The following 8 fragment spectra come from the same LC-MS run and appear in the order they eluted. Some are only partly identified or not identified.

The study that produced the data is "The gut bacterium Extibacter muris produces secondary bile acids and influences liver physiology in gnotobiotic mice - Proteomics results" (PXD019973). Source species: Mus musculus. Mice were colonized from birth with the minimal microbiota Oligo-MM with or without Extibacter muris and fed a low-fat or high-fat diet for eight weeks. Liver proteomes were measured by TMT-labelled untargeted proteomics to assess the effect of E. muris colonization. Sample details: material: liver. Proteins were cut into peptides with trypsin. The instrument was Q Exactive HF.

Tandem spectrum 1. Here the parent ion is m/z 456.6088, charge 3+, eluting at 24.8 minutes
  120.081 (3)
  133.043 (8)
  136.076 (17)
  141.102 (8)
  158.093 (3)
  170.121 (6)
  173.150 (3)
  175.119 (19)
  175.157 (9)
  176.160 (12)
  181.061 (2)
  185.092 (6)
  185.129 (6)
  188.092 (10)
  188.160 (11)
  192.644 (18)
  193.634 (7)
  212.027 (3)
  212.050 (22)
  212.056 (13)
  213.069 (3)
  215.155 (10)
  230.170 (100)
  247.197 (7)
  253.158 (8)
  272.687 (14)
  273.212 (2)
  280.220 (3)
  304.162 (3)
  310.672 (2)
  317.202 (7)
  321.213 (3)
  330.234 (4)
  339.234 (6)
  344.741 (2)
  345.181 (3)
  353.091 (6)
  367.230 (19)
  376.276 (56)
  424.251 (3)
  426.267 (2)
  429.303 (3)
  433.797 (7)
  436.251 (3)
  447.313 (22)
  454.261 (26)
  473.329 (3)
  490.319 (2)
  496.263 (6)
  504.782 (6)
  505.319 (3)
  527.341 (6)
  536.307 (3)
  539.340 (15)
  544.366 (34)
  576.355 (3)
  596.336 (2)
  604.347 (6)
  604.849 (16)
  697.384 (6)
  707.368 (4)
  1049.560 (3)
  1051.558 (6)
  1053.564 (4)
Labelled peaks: 376.276 -> y1 +K(tmt); 447.313 -> y2 +A; 544.366 -> y3 +P; 272.687 -> y3^2+; 321.213 -> y4^2+ +P; 367.230 -> b1 +(tmt)-H; 454.261 -> b2 +S; 429.303 -> y2-18; 527.341 -> y3-17; 436.251 -> b2-18; 310.672 -> b4-18^2+; 707.368 -> b5-18; 339.234 -> a1; 426.267 -> a2; 230.170 -> cleaved tag
Sequence: (tmt)-HSPSSPPAK(tmt) isolated at M+2, 0.90

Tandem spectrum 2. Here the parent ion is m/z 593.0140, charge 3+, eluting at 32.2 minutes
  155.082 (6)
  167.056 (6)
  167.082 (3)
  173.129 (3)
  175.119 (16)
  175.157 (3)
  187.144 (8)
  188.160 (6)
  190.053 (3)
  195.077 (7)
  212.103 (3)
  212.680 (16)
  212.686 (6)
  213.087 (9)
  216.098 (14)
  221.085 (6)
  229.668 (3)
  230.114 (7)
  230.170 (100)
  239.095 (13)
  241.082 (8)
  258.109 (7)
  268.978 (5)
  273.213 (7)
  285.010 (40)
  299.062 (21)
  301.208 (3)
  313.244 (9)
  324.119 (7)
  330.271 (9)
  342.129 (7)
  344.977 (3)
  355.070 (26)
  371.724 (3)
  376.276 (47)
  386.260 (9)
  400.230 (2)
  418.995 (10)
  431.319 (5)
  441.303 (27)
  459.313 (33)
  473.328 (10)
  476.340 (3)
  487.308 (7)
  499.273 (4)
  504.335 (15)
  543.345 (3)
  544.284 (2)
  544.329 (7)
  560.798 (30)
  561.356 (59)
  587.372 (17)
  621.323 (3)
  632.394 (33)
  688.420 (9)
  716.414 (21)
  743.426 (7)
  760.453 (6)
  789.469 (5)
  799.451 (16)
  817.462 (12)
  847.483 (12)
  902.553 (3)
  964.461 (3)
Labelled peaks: 376.276 -> y1 +K(tmt); 504.335 -> y2 +Q; 561.356 -> y3 +G; 632.394 -> y4 +A; 760.453 -> y5 +Q; 847.483 -> y6 +S; 459.313 -> b2 +K(tmt)T; 587.372 -> b3 +Q; 716.414 -> b4 +E; 817.462 -> b5 +T; 487.308 -> y2-17; 543.345 -> y3-18; 544.329 -> y3-17; 743.426 -> y5-17; 441.303 -> b2-18; 799.451 -> b5-18; 400.230 -> b5-18^2+; 330.271 -> a1; 431.319 -> a2; 688.420 -> a4; 789.469 -> a5; 212.103 -> internal-TQ-18; 216.098 -> internal-SQ; 230.114 -> internal-TQ; 258.109 -> internal-QE; 230.170 -> cleaved tag
Sequence: K(tmt)TQETLSQAGQK(tmt), 0.95; (tmt)-KTQETLSQAGQK(tmt), 0.05
The doubt is over which residue is modified.
Mass error: +3.1 ppm

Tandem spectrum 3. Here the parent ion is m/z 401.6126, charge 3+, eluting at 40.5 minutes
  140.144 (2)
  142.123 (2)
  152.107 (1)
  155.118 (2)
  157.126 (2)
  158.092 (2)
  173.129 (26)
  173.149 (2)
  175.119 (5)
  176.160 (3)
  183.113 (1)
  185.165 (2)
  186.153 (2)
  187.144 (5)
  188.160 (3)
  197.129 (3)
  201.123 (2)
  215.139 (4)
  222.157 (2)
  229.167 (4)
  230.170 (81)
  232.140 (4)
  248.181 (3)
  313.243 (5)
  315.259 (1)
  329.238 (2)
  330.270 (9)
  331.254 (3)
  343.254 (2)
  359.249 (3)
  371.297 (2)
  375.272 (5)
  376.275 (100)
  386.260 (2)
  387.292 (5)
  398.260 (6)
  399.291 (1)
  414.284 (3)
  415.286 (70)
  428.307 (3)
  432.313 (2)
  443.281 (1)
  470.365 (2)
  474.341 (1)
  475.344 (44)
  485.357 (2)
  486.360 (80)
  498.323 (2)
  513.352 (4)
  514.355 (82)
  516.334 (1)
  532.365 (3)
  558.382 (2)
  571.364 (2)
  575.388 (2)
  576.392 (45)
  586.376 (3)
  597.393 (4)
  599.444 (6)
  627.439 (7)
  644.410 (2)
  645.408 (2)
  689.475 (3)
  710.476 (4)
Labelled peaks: 376.275 -> y1 +K(tmt); 475.344 -> y2 +V; 576.392 -> y3 +T; 689.475 -> y4 +I; 415.286 -> b2 +K(tmt)G; 514.355 -> b3 +V; 627.439 -> b4 +I; 414.284 -> b6^2+ +TV; 359.249 -> y1-17; 558.382 -> y3-18; 386.260 -> y5-17^2+; 398.260 -> b2-17; 710.476 -> b5-18; 330.270 -> a1; 387.292 -> a2; 486.360 -> a3; 599.444 -> a4; 173.129 -> internal-TV-28; 183.113 -> internal-TV-18; 187.144 -> internal-IT-28; 197.129 -> internal-IT-18; 201.123 -> internal-TV; 215.139 -> internal-IT; 230.170 -> cleaved tag
Sequence: K(tmt)GVITVK(tmt), 0.75

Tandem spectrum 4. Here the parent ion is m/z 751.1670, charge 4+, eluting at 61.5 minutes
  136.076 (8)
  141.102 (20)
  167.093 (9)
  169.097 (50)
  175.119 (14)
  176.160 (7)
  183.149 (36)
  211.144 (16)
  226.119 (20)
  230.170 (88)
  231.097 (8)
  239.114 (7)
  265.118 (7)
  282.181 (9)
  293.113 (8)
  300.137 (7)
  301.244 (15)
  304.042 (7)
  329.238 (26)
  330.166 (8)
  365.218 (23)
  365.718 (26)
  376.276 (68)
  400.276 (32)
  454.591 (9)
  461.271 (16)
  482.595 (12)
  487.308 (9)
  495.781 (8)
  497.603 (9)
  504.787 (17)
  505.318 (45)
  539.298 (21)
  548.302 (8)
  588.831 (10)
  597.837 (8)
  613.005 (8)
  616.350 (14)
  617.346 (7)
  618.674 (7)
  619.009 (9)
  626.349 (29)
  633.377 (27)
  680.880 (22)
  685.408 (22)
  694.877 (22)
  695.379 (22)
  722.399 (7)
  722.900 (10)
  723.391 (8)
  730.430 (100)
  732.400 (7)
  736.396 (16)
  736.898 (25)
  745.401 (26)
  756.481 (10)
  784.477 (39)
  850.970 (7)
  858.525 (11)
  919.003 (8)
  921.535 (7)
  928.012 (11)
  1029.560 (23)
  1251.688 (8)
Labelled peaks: 376.276 -> y1 +K(tmt); 1251.688 -> y10; 626.349 -> y10^2+; 694.877 -> y11^2+ +H; 329.238 -> b1 +(tmt)-V; 400.276 -> b2 +A; 487.308 -> b3 +S; 301.244 -> a1; 136.076 -> immonium Y; 230.170 -> cleaved tag; 695.379 -> y11^2+ isotope
Sequence: (tmt)-VASIEIGPVSGQIMHAIGEEGGYVK(tmt) isolated at M+2, 0.40

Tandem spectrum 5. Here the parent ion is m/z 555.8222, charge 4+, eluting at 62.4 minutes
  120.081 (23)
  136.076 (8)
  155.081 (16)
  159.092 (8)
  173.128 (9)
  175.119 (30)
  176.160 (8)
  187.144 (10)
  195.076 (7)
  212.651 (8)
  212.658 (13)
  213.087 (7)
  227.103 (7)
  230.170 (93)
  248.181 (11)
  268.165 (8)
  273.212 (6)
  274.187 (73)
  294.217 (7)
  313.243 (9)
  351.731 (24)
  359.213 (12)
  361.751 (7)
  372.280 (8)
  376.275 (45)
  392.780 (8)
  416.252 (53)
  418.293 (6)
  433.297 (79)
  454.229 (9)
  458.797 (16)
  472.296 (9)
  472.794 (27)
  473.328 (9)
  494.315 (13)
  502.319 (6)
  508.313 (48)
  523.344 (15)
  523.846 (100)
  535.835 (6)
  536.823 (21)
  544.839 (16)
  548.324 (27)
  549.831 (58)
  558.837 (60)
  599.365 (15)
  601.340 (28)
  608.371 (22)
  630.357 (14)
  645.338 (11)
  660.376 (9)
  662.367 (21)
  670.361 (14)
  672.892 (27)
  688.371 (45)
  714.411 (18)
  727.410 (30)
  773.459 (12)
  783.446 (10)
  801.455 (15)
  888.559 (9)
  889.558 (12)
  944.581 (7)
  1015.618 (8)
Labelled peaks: 376.275 -> y1 +K(tmt); 433.297 -> y2 +G; 548.324 -> y3 +N(deam); 662.367 -> y4 +N; 294.217 -> b1^2+ +(tmt)-K(tmt); 351.731 -> b2^2+ +D; 416.252 -> b3^2+ +E; 944.581 -> b4 +I; 472.794 -> b4^2+; 1015.618 -> b5 +A; 508.313 -> b5^2+; 558.837 -> b6^2+ +T; 608.371 -> b7^2+ +V; 672.892 -> b8^2+ +E; 645.338 -> y4-17; 549.831 -> b6-18^2+; 599.365 -> b7-18^2+; 714.411 -> b9-18^2+; 230.170 -> cleaved tag
Sequence: (tmt)-K(tmt)DEIATVETINN(deam)GK(tmt), 0.90
Mass error: -0.9 ppm

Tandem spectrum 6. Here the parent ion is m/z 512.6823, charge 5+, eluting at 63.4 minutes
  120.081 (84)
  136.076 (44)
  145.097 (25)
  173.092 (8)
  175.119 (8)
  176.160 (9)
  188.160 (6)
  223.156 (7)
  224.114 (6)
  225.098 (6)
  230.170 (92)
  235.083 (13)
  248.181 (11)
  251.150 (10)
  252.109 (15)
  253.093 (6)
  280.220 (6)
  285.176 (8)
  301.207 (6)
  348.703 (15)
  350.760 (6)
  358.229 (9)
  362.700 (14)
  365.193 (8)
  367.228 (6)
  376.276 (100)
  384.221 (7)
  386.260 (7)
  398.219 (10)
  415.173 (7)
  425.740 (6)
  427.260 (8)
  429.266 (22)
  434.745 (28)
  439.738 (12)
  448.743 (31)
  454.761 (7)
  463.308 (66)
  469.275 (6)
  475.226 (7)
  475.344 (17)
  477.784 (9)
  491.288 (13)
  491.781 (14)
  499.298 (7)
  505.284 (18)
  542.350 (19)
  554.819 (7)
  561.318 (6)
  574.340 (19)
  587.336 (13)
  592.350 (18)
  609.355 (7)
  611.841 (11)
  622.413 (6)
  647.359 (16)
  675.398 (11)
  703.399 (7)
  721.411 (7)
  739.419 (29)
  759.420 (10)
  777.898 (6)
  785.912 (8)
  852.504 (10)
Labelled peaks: 376.276 -> y1 +K(tmt); 463.308 -> y2 +S; 592.350 -> y3 +E; 739.419 -> y4 +F; 852.504 -> y5 +L; 173.092 -> b2 +TA; 759.420 -> b5 +NK(tmt)D; 448.743 -> b6^2+ +H; 505.284 -> b7^2+ +L; 554.819 -> b8^2+ +V; 611.841 -> b9^2+ +N; 647.359 -> b10^2+ +A; 785.912 -> b12^2+ +YN; 574.340 -> y3-18; 721.411 -> y4-18; 439.738 -> b6-18^2+; 145.097 -> a2; 223.156 -> internal-HL-28; 224.114 -> internal-NH-28; 225.098 -> internal-DH-28; 251.150 -> internal-HL; 252.109 -> internal-NH; 253.093 -> internal-DH; 365.193 -> internal-NHL; 398.219 -> internal-HLF; 415.173 -> internal-YNH; 587.336 -> internal-NK(tmt)D; 120.081 -> immonium F; 136.076 -> immonium Y; 230.170 -> cleaved tag
Sequence: TANK(tmt)DHLVNAYNHLFESK(tmt), 0.99
Mass error: +4.1 ppm

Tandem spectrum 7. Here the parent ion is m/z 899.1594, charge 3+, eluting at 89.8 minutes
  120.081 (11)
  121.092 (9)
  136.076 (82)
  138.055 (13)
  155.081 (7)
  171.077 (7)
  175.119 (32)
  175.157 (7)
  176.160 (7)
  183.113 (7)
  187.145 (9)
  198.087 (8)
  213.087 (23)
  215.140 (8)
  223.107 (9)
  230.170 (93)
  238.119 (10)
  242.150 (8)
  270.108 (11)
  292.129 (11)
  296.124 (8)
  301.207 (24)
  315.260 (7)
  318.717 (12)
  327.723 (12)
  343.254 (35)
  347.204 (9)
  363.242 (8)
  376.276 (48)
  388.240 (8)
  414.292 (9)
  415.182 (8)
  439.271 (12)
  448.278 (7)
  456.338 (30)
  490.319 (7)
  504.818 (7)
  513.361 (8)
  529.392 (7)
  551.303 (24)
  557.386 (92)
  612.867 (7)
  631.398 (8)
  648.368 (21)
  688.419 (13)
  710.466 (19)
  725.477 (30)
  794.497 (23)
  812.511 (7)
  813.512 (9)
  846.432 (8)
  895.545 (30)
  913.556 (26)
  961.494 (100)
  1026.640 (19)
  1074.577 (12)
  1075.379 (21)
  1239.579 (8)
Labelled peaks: 175.119 -> y1 +R; 347.204 -> y3 +TA; 648.368 -> y6 +TSI; 961.494 -> y9 +PSE; 1074.577 -> y10 +I; 343.254 -> b1 +(tmt)-I; 456.338 -> b2 +L; 557.386 -> b3 +T; 725.477 -> b5 +PA; 812.511 -> b6 +S; 913.556 -> b7 +T; 1026.640 -> b8 +L; 846.432 -> y8-18; 794.497 -> b6-18; 895.545 -> b7-18; 315.260 -> a1; 529.392 -> a3; 187.145 -> internal-LT-28; 215.140 -> internal-LT; 242.150 -> internal-LQ; 292.129 -> internal-YQ; 415.182 -> internal-PSET; 136.076 -> immonium Y; 230.170 -> cleaved tag; 813.512 -> b6 isotope
Sequence: (tmt)-ILTPASTLQSSYQIPSETSITAR isolated at M+2, 0.98

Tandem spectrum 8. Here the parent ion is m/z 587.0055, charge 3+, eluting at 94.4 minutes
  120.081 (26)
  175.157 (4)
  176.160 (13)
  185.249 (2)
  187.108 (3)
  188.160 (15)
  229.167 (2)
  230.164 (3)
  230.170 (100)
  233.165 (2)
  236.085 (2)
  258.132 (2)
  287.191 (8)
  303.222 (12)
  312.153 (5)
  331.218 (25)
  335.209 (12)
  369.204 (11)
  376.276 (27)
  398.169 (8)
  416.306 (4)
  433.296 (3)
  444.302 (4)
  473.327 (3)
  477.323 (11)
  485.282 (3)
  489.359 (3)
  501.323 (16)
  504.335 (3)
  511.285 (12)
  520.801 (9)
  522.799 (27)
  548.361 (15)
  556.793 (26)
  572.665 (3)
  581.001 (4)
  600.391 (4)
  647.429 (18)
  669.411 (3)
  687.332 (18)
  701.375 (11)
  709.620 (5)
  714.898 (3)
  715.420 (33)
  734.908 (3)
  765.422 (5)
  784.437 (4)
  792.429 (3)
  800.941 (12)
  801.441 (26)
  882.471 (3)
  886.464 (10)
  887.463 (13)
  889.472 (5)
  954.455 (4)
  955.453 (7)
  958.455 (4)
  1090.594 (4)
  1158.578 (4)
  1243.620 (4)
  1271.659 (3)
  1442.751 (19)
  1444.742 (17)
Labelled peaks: no ion series assigned
Sequence: no confident match